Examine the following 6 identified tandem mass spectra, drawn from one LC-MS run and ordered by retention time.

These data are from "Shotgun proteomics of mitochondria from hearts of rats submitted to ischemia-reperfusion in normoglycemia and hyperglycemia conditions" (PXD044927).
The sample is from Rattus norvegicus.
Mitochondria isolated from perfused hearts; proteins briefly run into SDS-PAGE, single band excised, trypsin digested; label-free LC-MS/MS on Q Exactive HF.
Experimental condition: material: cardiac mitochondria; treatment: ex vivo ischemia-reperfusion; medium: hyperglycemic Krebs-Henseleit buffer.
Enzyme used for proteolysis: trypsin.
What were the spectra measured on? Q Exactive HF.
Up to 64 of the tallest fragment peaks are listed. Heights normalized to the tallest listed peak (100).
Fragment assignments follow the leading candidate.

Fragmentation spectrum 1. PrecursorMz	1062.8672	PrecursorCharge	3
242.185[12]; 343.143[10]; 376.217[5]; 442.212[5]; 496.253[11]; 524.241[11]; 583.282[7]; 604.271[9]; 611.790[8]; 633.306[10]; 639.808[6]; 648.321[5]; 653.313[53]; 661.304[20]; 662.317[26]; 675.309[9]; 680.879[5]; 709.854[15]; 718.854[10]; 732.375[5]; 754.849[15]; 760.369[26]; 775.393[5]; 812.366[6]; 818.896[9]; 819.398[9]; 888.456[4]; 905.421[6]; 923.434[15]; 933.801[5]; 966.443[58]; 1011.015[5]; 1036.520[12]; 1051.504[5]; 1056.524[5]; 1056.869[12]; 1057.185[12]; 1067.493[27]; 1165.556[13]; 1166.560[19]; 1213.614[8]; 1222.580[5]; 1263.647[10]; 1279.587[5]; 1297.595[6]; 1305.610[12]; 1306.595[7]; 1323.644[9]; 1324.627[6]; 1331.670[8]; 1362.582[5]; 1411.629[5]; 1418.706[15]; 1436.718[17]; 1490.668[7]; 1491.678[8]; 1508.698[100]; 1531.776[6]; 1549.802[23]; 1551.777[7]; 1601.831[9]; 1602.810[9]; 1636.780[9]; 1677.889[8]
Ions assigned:
- 376.22: y3 +TQK
- 604.27: y4 +C[+125.0477]
- 675.31: y5 +A
- 812.37: y6 +H
- 966.44: y8 +PG
- 1067.49: y9 +T
- 1166.56: y10 +V
- 1297.60: y11 +M
- 1411.63: y12 +N
- 1508.70: y13 +P
- 754.85: y13^2+
- 1636.78: y14 +K
- 818.90: y14^2+
- 1011.02: y18^2+
- 1213.61: y21^2+ +YLE
- 1331.67: y23^2+ +HV
- 524.24: b5
- 661.30: b6 +H
- 760.37: b7 +V
- 923.43: b8 +Y
- 1036.52: b9 +L
- 1165.56: b10 +E
- 583.28: b10^2+
- 1222.58: b11 +G
- 611.79: b11^2+
- 1323.64: b12 +T
- 662.32: b12^2+
- 1436.72: b13 +L
- 718.85: b13^2+
- 1549.80: b14 +L
- 775.39: b14^2+
- 1677.89: b15 +K
- 1279.59: y11-18
- 1490.67: y13-18
- 1491.68: y13-17
- 905.42: b8-18
- 1305.61: b12-18
- 653.31: b12-18^2+
- 1418.71: b13-18
- 709.85: b13-18^2+
- 1531.78: b14-18
- 633.31: a6
- 732.38: a7
- 1056.52: precursor-18^3+
- 1056.87: precursor-17^3+
- 242.19: internal LK
- 343.14: internal PNM
- 442.21: internal PNMV
- 819.40: y14^2+ 13C
Putative peptide: ALSDHHVYLEGTLLKPNMVTPGHAC[+125.0477]TQK with an M+1 precursor
ID confidence: 99%
Mods: N-ethylmaleimide on C25
Chemical formula: C140H221N39O42S2
Measured neutral mass: 3185.580 Da (M+1 peak)
Residues whose order the peaks leave open: A1-H5, P21-G22, T26-K28

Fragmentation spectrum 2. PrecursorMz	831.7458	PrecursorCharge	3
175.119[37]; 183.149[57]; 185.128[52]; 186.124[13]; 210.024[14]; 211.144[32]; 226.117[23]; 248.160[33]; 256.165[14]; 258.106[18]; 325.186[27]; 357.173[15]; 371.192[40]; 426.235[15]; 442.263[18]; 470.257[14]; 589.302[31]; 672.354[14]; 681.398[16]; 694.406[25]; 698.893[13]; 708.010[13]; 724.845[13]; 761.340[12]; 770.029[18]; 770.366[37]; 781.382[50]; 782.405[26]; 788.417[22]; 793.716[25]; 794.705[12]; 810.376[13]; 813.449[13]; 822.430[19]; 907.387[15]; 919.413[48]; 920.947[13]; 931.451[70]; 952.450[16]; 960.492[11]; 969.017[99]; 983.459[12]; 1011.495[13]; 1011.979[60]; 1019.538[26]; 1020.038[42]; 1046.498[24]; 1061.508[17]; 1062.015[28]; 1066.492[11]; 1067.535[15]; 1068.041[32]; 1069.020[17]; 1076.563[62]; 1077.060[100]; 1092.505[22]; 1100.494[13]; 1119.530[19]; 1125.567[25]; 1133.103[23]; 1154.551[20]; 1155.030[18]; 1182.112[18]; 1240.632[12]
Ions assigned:
- 248.16: y2 +TK
- 589.30: y4 +C[+125.0477]L
- 761.34: y6 +GD
- 931.45: y8 +GL
- 1046.50: y9 +N[+0.9840]
- 919.41: y16^2+
- 983.46: y17^2+ +K
- 1011.98: y18^2+ +G
- 1061.51: y19^2+ +V
- 1154.55: y21^2+ +AD
- 770.03: y21^3+
- 793.72: y22^3+ +A
- 185.13: b2 +LA
- 256.17: b3 +A
- 371.19: b4 +D
- 470.26: b5 +V
- 781.38: b15^2+
- 952.45: b19^2+
- 1066.49: b20^2+ +C[+125.0477]
- 782.41: b9-17
- 442.26: a5
- 258.11: internal AAD
- 770.37: y21^3+ 13C
- 1062.02: y19^2+ 13C
Putative peptide: LAADVGKGSSQREFN[+0.9840]GLGDC[+125.0477]LTK with an M+1 precursor
ID confidence: 90%
Mods: deamidation on N15 and N-ethylmaleimide on C20
Chemical formula: C105H170N30O38S
Protein match: ADP/ATP translocase 1 (Slc25a4, Q05962)
Measured neutral mass: 2492.216 Da (M+1 peak)
Residues whose order the peaks leave open: G8-F14, G16-L17, G18-D19, T22-K23

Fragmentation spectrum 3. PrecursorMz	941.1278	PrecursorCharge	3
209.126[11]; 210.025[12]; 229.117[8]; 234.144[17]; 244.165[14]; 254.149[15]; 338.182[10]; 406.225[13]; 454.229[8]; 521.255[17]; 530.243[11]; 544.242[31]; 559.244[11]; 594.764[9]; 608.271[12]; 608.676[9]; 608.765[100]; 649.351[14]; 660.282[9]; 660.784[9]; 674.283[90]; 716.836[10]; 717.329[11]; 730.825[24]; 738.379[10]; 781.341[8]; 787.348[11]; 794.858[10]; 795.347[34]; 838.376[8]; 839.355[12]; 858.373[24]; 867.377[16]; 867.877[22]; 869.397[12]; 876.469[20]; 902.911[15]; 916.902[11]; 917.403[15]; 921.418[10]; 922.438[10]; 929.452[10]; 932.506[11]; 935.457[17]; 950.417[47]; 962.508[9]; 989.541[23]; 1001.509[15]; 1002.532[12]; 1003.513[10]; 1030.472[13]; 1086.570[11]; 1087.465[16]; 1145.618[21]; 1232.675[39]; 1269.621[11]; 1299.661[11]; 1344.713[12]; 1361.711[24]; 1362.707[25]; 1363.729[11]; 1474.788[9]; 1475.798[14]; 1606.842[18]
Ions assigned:
- 234.14: y2 +SK
- 406.23: y4 +AT
- 521.26: y5 +D
- 649.35: y6 +K
- 876.47: y8 +NL
- 1232.68: y12
- 1361.71: y13 +E
- 1474.79: y14 +I
- 559.24: b5
- 674.28: b6 +D
- 787.35: b7 +L
- 950.42: b8 +Y
- 1087.47: b9 +H
- 544.24: b9^2+
- 608.77: b10^2+ +E
- 730.83: b12^2+ +MI
- 795.35: b13^2+ +E
- 867.38: b15^2+ +SG
- 916.90: b16^2+ +V
- 1030.47: b18^2+ +IN
- 1344.71: y13-17
- 858.37: b15-18^2+
- 935.46: precursor-17^3+
- 229.12: internal DL
- 867.88: b15^2+ 13C
- 917.40: b16^2+ 13C
- 1362.71: y13 13C
- 1475.80: y14 13C
Putative peptide: TREGN[+0.9840]DLYHEMIESGVINLKDATSK
ID confidence: 95%
Mods: deamidation on N5
Chemical formula: C119H193N33O44S
Measured neutral mass: 2820.362 Da
Residues whose order the peaks leave open: T1-N5, S14-G15, A22-T23, S24-K25

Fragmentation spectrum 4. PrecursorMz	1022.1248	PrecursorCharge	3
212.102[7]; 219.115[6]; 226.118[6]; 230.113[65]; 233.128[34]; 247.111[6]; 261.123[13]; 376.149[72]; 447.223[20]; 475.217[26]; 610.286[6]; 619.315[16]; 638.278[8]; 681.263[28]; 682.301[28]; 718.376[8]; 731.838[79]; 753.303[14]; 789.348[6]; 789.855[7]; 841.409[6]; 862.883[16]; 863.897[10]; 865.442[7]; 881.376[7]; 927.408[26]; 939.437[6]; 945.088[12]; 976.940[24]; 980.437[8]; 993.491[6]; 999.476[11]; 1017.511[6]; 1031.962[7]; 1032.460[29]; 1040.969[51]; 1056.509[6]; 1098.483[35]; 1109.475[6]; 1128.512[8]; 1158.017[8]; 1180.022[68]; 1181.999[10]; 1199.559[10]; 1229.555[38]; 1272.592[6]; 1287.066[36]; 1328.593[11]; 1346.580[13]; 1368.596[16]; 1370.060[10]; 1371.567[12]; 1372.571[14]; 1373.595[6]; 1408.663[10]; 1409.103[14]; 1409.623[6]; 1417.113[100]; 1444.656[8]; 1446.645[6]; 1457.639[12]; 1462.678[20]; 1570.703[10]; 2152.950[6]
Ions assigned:
- 681.26: y4
- 682.30: y11^2+
- 1462.68: y12 +V
- 731.84: y12^2+
- 789.35: y13^2+ +D
- 862.88: y14^2+ +F
- 927.41: y15^2+ +E
- 976.94: y16^2+ +V
- 1040.97: y17^2+ +Q
- 1098.48: y18^2+ +D
- 1180.02: y19^2+ +Y
- 1229.56: y20^2+ +V
- 1287.07: y21^2+ +D
- 1368.60: y22^2+ +Y
- 1417.11: y23^2+ +P
- 945.09: y23^3+
- 230.11: b2 +TQ
- 1346.58: y11-17
- 1444.66: y12-18
- 1031.96: y17-18^2+
- 1032.46: y17-17^2+
- 212.10: b2-18
- 226.12: internal QP
- 233.13: internal PY-28
- 261.12: internal PY
- 376.15: internal PYD
- 475.22: internal PYDV
- 638.28: internal PYDVY
- 753.30: internal PYDVYD
- 789.86: y13^2+ 13C
Putative peptide: TQPYDVYDQVEFDVPIGSRGDC[+125.0477]YDR with an M+2 precursor
ID confidence: 99%
Mods: N-ethylmaleimide on C22
Chemical formula: C134H192N34O47S
Protein match: NADH dehydrogenase [ubiquinone] iron-sulfur protein 2, mitochondrial (Ndufs2, Q641Y2)
Measured neutral mass: 3063.353 Da (M+2 peak)
Residues whose order the peaks leave open: T1-Q2, P15-D21, C22-R25

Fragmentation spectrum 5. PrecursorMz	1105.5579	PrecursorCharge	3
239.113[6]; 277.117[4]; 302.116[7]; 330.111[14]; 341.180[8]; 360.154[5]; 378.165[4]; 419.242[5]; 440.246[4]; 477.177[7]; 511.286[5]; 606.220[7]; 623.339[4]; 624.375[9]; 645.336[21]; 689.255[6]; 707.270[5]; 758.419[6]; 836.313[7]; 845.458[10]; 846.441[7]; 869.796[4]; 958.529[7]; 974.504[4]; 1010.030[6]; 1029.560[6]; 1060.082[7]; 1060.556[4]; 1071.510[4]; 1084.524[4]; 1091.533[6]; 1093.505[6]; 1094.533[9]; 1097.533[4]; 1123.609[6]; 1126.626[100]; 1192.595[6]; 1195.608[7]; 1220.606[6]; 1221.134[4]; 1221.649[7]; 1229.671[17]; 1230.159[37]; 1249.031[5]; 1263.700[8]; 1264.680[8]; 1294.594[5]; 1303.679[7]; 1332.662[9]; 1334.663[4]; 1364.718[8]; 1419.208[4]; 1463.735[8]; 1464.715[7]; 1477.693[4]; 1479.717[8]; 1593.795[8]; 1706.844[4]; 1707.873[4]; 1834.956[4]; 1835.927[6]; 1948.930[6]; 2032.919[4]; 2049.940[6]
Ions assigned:
- 419.24: y3 +LMR
- 645.34: y5 +PE
- 758.42: y6 +I
- 845.46: y7 +S
- 958.53: y8 +L
- 1029.56: y9 +A
- 1126.63: y10 +P
- 1263.70: y11 +H
- 1364.72: y12 +T
- 1593.80: y14 +ND
- 1834.96: y16 +QL
- 974.50: y17^2+ +I
- 1010.03: y18^2+ +A
- 1123.61: y20^2+ +KV
- 1229.67: y22^2+ +PD
- 330.11: b2 +TC[+125.0477]
- 477.18: b3 +F
- 606.22: b4 +E
- 707.27: b5 +T
- 1477.69: b12
- 1093.51: b18^2+
- 623.34: y11-18^2+
- 1221.13: y22-17^2+
- 689.26: b5-18
- 836.31: b6-18
- 1084.52: b18-18^2+
- 302.12: a2
- 239.11: internal TH
- 277.12: internal FE
- 341.18: internal PDK
- 360.15: internal FPD
- 378.17: internal FET
- 440.25: internal PDKV
- 511.29: internal PDKVA
Putative peptide: TC[+125.0477]FETFPDKVAIQLNDTHPALSIPELMR with an M+3 precursor
ID confidence: 99%
Mods: N-ethylmaleimide on C2
Chemical formula: C148H231N37O45S2
Protein match: Glycogen phosphorylase, brain form (Pygb, P53534)
Measured neutral mass: 3313.652 Da (M+3 peak)
Residues whose order the peaks leave open: T1-C2, P7-D8, K9-V10, Q13-L14, N15-D16, P24-E25, L26-R28

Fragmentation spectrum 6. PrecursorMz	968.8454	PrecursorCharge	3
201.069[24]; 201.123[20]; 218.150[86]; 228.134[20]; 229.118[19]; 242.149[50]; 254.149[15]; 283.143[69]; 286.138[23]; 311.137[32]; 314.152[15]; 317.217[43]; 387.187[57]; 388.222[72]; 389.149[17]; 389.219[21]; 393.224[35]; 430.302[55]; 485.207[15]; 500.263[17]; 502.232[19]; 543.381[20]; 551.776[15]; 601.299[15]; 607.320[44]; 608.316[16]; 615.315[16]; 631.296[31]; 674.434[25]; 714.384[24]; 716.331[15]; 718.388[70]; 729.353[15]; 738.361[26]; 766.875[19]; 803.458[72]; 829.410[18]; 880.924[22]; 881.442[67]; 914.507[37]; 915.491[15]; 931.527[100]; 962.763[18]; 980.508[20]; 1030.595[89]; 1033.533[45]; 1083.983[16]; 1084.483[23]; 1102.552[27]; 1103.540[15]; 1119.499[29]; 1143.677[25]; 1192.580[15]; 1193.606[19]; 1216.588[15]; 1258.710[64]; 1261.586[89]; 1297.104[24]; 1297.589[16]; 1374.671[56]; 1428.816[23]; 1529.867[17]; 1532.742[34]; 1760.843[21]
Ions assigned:
- 218.15: y2 +AK
- 317.22: y3 +V
- 430.30: y4 +L
- 543.38: y5 +I
- 674.43: y6 +M
- 931.53: y8 +QE
- 1030.60: y9 +V
- 1143.68: y10 +L
- 1258.71: y11 +D
- 1428.82: y13 +GL
- 1529.87: y14 +T
- 242.15: b2 +LQ
- 607.32: b5 +VEH
- 1033.53: b9
- 1261.59: b10 +C[+125.0477]
- 631.30: b10^2+
- 1374.67: b11 +I
- 738.36: b12^2+ +T
- 1532.74: b13 +G
- 766.88: b13^2+
- 1760.84: b15 +LD
- 880.92: b15^2+
- 201.12: y2-17
- 914.51: y8-17
- 393.22: b7-18^2+
- 729.35: b12-18^2+
- 228.13: internal QV
- 229.12: internal VE
- 286.14: internal GLD
- 387.19: internal TGLD
- 389.15: internal QEM
- 502.23: internal QEMI
Putative peptide: LQVEHPVTEC[+125.0477]ITGLDLVQEMILVAK with an M+1 precursor
ID confidence: 99%
Mods: N-ethylmaleimide on C10
Chemical formula: C129H215N31O40S2
Protein match: Propionyl-CoA carboxylase alpha chain, mitochondrial (Pcca, P14882)
Measured neutral mass: 2903.514 Da (M+1 peak)
Residues whose order the peaks leave open: L1-Q2, V3-H5, P6-E9, Q18-E19, A24-K25